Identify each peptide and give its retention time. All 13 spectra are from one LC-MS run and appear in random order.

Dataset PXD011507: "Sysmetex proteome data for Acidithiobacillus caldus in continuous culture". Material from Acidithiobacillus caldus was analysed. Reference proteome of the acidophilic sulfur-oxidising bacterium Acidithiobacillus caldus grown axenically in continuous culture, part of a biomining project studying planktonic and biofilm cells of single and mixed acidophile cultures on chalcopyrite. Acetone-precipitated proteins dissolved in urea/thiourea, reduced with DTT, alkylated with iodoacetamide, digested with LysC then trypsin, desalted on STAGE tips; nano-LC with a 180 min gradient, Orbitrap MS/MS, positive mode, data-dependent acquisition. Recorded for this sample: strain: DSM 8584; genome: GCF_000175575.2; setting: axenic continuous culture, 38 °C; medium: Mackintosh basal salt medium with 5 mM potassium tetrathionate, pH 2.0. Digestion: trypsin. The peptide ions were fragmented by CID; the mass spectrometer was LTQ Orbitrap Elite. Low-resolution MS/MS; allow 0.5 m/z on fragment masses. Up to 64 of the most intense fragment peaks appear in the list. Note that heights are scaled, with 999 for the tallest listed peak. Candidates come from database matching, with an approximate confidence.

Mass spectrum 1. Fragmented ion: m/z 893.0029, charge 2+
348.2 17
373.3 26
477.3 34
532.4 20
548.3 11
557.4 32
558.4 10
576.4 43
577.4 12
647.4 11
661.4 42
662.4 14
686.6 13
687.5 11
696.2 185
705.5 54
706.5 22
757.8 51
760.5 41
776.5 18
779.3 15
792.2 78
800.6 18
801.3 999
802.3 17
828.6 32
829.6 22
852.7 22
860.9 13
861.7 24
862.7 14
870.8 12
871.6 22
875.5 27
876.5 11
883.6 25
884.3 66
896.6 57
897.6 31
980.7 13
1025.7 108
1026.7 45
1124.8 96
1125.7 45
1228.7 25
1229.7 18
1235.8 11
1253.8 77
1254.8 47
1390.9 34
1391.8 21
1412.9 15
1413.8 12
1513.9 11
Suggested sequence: AIPLHEVEPIEAITPR
Estimated confidence: very strong, 99%
Annotated peaks: 373.3 (y3), 532.4 (b5), 557.4 (y5), 558.4 (y5 M+1), 661.4 (b6), 662.4 (b6 M+1), 696.2 (y12++), 760.5 (b7), 801.3 (y14++), 871.6 (b8-H2O), 896.6 (y8), 897.6 (y8 M+1), 1025.7 (y9), 1026.7 (y9 M+1), 1124.8 (y10), 1125.7 (y10 M+1), 1228.7 (b11), 1229.7 (b11 M+1), 1253.8 (y11), 1254.8 (y11 M+1), 1390.9 (y12), 1391.8 (y12 M+1), 1412.9 (b13), 1413.8 (b13 M+1), 1513.9 (b14)
Retention time: 54.0 min

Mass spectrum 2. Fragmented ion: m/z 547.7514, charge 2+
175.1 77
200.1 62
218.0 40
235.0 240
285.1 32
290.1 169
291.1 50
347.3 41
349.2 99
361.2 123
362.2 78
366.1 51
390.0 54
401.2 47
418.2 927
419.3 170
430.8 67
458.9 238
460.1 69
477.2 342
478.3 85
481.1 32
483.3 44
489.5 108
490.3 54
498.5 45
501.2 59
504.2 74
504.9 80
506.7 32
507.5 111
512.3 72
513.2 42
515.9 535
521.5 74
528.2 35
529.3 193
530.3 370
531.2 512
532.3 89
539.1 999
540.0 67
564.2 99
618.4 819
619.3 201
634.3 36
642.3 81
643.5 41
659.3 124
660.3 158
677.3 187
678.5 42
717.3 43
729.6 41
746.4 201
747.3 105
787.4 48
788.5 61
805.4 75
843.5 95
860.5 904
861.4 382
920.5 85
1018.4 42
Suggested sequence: SM[Oxidation]NQSLGADR
Estimated confidence: very strong, 99%
Annotated peaks: 175.1 (y1), 235.0 (b2), 290.1 (y2), 349.2 (b3), 361.2 (y3), 401.2 (y4-NH3), 418.2 (y4), 419.3 (y4 M+1), 430.8 (y8++), 477.2 (b4), 478.3 (b4 M+1), 504.2 (y9++), 531.2 (y5), 532.3 (y5 M+1), 539.1 (prec-H2O++), 564.2 (b5), 618.4 (y6), 619.3 (y6 M+1), 659.3 (b6-H2O), 660.3 (b6-NH3), 677.3 (b6), 678.5 (b6 M+1), 717.3 (b7-NH3), 746.4 (y7), 747.3 (y7 M+1), 787.4 (b8-H2O), 788.5 (b8-NH3), 805.4 (b8), 860.5 (y8), 861.4 (y8 M+1), 920.5 (b9)
Retention time: 20.0 min

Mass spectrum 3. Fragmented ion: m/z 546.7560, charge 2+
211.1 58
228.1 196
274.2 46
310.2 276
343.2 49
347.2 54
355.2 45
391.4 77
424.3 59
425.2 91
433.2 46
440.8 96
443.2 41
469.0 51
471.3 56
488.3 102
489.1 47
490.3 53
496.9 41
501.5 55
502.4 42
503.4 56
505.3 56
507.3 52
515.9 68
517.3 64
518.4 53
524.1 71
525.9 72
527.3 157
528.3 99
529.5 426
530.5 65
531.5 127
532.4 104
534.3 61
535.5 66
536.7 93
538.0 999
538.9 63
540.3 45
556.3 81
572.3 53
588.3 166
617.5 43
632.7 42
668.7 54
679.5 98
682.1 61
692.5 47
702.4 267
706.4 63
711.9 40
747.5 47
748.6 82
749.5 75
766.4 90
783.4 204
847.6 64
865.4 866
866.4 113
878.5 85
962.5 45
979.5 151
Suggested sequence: LNYNYDYK
Estimated confidence: very strong, 99%
Annotated peaks: 228.1 (b2), 310.2 (y2), 391.4 (b3), 425.2 (y3), 433.2 (y6++), 488.3 (b4-NH3), 490.3 (y7++), 505.3 (b4), 538.0 (prec-H2O++), 588.3 (y4), 702.4 (y5), 766.4 (b6-NH3), 783.4 (b6), 865.4 (y6), 866.4 (y6 M+1), 962.5 (y7-NH3), 979.5 (y7)
Retention time: 34.9 min

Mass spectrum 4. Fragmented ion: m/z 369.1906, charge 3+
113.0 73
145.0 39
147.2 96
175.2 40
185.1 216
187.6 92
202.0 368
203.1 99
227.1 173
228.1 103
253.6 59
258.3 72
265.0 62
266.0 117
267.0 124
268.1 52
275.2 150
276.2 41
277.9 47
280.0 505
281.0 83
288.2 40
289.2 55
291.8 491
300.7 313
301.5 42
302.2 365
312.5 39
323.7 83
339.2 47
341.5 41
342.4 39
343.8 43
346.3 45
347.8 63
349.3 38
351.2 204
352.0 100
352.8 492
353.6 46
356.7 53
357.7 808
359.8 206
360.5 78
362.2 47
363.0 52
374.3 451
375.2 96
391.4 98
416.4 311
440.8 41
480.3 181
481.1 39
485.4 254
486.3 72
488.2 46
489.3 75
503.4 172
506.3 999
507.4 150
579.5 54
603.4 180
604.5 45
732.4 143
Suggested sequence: KFDDPEVQK
Estimated confidence: very strong, 99%
Annotated peaks: 147.2 (y1), 253.6 (b4++), 275.2 (y2), 300.7 (y5++), 302.2 (b5++), 357.7 (b6-H2O++ or y6++), 374.3 (y3), 375.2 (y3 M+1), 416.4 (b7++), 480.3 (b8++ or y8-H2O++), 488.2 (b4-H2O), 503.4 (y4), 506.3 (b4), 507.4 (b4 M+1), 603.4 (b5), 604.5 (b5 M+1), 732.4 (b6)
Retention time: 26.5 min

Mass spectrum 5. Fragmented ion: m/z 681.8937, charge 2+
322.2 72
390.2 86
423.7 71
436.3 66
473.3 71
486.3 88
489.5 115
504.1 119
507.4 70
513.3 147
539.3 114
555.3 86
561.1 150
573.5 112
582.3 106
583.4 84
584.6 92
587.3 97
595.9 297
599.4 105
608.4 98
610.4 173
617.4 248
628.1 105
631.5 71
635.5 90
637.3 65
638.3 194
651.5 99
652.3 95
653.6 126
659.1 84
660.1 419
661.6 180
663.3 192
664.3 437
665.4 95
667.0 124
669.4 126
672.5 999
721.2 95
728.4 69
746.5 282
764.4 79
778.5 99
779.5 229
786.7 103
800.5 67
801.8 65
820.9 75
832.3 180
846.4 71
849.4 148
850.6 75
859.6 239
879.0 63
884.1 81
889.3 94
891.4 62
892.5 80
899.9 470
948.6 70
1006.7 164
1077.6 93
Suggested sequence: TALAFLEQVSRK
Estimated confidence: very strong, 99%
Annotated peaks: 390.2 (y3), 486.3 (b5-H2O), 489.5 (y4), 504.1 (y8++), 539.3 (y9++), 595.9 (y10++), 599.4 (b6-H2O or y5-H2O), 617.4 (y5 or b6), 631.5 (y11++), 672.5 (prec-H2O++), 746.5 (y6 or b7), 846.4 (a8), 859.6 (y7), 1006.7 (y8), 1077.6 (y9)
Retention time: 53.6 min

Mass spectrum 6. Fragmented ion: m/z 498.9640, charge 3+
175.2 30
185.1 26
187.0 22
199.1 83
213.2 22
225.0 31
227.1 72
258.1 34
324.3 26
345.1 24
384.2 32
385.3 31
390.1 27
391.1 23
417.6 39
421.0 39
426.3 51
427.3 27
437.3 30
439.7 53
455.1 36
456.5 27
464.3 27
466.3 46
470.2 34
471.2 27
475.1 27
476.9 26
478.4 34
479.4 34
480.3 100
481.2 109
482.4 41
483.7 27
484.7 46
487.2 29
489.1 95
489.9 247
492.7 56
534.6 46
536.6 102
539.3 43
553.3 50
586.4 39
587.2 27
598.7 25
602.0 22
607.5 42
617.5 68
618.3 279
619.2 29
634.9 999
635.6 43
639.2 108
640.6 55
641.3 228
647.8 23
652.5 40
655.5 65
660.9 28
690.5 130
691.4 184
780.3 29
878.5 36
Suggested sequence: ILYLNPAAEHLLK
Estimated confidence: very strong, 99%
Annotated peaks: 199.1 (a2), 227.1 (b2), 390.1 (b3), 439.7 (y8++), 618.3 (b11++), 634.9 (y11++), 639.2 (y5), 691.4 (y12++), 878.5 (y8)
Retention time: 55.2 min

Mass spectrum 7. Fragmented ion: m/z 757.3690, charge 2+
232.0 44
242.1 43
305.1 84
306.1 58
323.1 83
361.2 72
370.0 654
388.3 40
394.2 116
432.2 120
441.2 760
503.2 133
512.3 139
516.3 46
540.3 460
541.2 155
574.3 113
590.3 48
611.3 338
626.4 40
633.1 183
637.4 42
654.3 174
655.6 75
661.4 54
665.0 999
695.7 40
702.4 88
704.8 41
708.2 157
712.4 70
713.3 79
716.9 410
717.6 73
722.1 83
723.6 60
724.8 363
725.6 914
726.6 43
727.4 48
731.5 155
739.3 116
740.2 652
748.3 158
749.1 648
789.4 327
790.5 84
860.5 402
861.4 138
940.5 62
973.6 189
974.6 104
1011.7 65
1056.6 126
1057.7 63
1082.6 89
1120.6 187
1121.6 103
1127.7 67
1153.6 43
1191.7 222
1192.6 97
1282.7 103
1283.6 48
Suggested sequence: ANHAM[Oxidation]IASQAAAEGR
Estimated confidence: very strong, 99%
Annotated peaks: 305.1 (b3-H2O), 323.1 (b3), 361.2 (y3), 394.2 (b4), 432.2 (y4), 503.2 (y5), 574.3 (y6), 626.4 (a6), 637.4 (b6-NH3), 654.3 (b6), 665.0 (y13++), 702.4 (y7), 722.1 (y14++), 748.3 (prec-H2O++), 789.4 (y8), 790.5 (y8 M+1), 860.5 (y9), 861.4 (y9 M+1), 940.5 (b9), 973.6 (y10), 974.6 (y10 M+1), 1082.6 (b11), 1120.6 (y11), 1121.6 (y11 M+1), 1153.6 (b12), 1191.7 (y12), 1192.6 (y12 M+1), 1282.7 (b13), 1283.6 (b13 M+1)
Retention time: 25.5 min

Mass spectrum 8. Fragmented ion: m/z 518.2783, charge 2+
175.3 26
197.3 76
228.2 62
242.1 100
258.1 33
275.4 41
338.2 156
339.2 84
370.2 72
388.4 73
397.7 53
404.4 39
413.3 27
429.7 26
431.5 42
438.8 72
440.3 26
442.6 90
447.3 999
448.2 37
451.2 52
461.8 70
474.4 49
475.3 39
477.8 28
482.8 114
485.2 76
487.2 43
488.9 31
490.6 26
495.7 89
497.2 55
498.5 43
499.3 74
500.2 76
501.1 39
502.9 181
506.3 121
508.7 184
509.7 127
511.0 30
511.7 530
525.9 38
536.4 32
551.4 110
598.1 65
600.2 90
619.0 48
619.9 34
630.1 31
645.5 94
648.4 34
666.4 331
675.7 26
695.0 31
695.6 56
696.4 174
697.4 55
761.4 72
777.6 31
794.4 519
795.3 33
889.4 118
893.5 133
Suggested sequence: AAVQDYLQK
Estimated confidence: very strong, 99%
Annotated peaks: 242.1 (b3), 258.1 (y2-NH3), 370.2 (b4), 388.4 (y3), 397.7 (y6++), 447.3 (y7++), 482.8 (y8++), 485.2 (b5), 551.4 (y4), 666.4 (y5), 761.4 (b7), 794.4 (y6), 795.3 (y6 M+1), 889.4 (b8), 893.5 (y7)
Retention time: 36.4 min

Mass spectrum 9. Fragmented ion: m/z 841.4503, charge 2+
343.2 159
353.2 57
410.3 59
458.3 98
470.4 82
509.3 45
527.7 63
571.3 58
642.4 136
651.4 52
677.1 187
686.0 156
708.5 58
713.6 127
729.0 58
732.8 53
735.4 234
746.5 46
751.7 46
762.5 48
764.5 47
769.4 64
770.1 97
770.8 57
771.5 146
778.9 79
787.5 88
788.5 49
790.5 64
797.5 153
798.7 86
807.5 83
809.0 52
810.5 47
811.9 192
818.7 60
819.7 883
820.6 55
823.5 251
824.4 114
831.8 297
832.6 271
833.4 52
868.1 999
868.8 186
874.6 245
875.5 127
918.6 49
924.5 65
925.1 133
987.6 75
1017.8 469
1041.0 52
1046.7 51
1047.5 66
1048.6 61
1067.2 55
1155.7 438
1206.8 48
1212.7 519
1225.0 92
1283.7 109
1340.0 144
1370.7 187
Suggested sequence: VLVSAGPTWEALDPAR
Estimated confidence: very strong, 99%
Annotated peaks: 343.2 (y3), 458.3 (y4), 470.4 (b5), 509.3 (b6-H2O), 571.3 (y5), 642.4 (y6), 677.1 (y13-H2O++), 686.0 (y13++), 708.5 (b8-NH3), 735.4 (y14++), 771.5 (y7), 1155.7 (y10), 1206.8 (b12-H2O), 1212.7 (y11), 1283.7 (y12), 1370.7 (y13)
Retention time: 59.6 min

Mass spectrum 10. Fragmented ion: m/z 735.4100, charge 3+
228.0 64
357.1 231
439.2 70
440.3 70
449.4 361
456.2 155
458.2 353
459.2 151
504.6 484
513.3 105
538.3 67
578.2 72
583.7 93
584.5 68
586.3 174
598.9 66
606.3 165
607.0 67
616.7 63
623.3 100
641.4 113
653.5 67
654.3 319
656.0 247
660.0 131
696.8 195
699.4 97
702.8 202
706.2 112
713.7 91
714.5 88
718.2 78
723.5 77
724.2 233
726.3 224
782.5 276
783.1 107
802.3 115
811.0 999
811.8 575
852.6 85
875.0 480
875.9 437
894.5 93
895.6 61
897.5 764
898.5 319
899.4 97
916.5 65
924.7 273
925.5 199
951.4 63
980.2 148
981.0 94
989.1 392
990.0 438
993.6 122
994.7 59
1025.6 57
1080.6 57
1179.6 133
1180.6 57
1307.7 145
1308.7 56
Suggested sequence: VQEVKGPGVVGEQPTLKPGER
Estimated confidence: very strong, 99%
Annotated peaks: 228.0 (b2), 357.1 (b3), 439.2 (b4-NH3), 440.3 (y4-H2O), 449.4 (y8++), 456.2 (b4), 458.2 (y4), 459.2 (y4 M+1), 513.3 (y9++), 583.7 (y17+++), 584.5 (b5), 586.3 (y5), 606.3 (y11++), 616.7 (y18+++), 623.3 (b6-H2O), 641.4 (b6), 654.3 (b13++), 656.0 (y12++), 660.0 (y19+++), 699.4 (y6), 702.8 (b14++ or y20+++), 782.5 (y15++), 811.0 (y16++), 875.0 (y17++), 894.5 (b9), 895.6 (b9 M+1), 897.5 (y8), 898.5 (y8 M+1), 924.7 (y18++), 980.2 (y19-H2O++), 989.1 (y19++), 993.6 (b10), 994.7 (b10 M+1), 1025.6 (y9), 1179.6 (b12), 1180.6 (b12 M+1), 1307.7 (b13), 1308.7 (b13 M+1)
Retention time: 37.1 min

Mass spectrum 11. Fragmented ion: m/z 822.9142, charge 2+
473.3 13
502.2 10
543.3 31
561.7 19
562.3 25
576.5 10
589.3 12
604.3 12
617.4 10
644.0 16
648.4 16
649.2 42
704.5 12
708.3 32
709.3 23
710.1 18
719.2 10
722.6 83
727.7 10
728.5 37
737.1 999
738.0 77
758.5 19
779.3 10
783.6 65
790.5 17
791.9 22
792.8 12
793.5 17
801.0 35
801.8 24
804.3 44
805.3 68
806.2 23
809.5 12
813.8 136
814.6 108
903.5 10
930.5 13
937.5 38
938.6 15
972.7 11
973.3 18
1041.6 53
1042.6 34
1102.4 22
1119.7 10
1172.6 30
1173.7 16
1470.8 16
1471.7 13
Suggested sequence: GDGSRMPSANELAIAR
Estimated confidence: very strong, 99%
Annotated peaks: 543.3 (y5), 708.3 (y13++), 737.1 (y14++), 813.8 (prec-H2O++), 1041.6 (y10), 1042.6 (y10 M+1), 1102.4 (b11), 1172.6 (y11), 1173.7 (y11 M+1)
Retention time: 40.3 min

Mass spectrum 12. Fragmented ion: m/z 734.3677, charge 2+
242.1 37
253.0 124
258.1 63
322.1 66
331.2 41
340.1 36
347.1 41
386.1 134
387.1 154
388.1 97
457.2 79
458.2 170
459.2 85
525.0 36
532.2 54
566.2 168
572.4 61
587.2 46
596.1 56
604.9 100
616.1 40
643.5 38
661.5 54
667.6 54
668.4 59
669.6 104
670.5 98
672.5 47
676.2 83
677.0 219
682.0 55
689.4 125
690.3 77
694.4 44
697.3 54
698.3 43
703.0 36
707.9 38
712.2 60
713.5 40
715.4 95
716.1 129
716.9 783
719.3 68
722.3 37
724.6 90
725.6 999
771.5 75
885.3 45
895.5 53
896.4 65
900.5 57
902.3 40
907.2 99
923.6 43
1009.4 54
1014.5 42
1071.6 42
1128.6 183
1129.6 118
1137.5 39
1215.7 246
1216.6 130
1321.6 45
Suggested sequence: DHSGGNEAQLQALK
Estimated confidence: very strong, 99%
Annotated peaks: 253.0 (b2), 322.1 (b3-H2O), 331.2 (y3), 340.1 (b3), 386.1 (y7++), 572.4 (y5), 604.9 (b12++), 677.0 (y13++), 697.3 (b7), 725.6 (prec-H2O++), 771.5 (y7), 896.4 (b9), 900.5 (y8), 1009.4 (b10), 1014.5 (y9), 1071.6 (y10), 1128.6 (y11), 1129.6 (y11 M+1), 1137.5 (b11), 1215.7 (y12), 1216.6 (y12 M+1), 1321.6 (b13)
Retention time: 33.9 min

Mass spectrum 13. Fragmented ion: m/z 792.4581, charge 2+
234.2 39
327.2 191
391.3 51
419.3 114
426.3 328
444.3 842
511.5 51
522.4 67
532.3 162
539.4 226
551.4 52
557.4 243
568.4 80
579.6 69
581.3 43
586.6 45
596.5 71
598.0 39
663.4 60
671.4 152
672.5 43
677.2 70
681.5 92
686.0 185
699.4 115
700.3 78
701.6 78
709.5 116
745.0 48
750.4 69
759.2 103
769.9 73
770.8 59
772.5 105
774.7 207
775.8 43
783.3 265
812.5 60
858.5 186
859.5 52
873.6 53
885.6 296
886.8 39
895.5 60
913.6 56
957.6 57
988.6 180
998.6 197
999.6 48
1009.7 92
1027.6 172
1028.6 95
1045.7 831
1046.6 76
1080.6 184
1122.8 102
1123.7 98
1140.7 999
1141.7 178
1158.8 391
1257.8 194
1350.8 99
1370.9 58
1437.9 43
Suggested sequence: NVIVLGDTTNLPISK
Estimated confidence: very strong, 99%
Annotated peaks: 234.2 (y2), 327.2 (b3), 426.3 (b4), 444.3 (y4), 511.5 (a5), 522.4 (b5-NH3), 539.4 (b5), 557.4 (y5), 568.4 (a6), 596.5 (b6), 671.4 (y6), 672.5 (y6 M+1), 686.0 (y13++), 772.5 (y7), 783.3 (prec-H2O++), 812.5 (b8), 873.6 (y8), 885.6 (a9), 895.5 (b9-H2O), 913.6 (b9), 988.6 (y9), 1009.7 (b10-H2O), 1027.6 (b10), 1045.7 (y10), 1046.6 (y10 M+1), 1122.8 (b11-H2O), 1140.7 (b11), 1158.8 (y11), 1257.8 (y12), 1350.8 (b13), 1370.9 (y13), 1437.9 (b14)
Retention time: 56.7 min